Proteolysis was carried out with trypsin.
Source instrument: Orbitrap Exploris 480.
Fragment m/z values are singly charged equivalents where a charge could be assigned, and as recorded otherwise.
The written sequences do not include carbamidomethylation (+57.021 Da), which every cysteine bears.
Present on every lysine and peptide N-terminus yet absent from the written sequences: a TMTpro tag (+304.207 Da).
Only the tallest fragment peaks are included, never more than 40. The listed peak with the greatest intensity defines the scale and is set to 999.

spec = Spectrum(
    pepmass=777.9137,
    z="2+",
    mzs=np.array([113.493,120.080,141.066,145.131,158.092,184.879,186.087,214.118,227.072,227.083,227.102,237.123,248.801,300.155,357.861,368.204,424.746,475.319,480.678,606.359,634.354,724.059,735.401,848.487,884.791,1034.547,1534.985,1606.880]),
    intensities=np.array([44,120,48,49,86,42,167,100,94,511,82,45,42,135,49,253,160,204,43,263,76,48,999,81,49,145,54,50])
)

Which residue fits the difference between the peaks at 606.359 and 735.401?
Peak-to-peak difference 129.042; matches glutamate (E), residue mass 129.043.

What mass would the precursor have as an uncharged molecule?
It comes to 1553.813 Da, via (m/z − 1.00728) × 2.

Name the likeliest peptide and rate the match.
AVMELADAVNAF
Assignment confidence: 99%

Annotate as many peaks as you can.
mz,ion
237.123,y2
475.319,b2
606.359,b3
735.401,b4
848.487,b5
1034.547,b7
158.092,int. NA-CO
186.087,int. NA
214.118,int. VN
300.155,int. LAD
120.080,imm(F)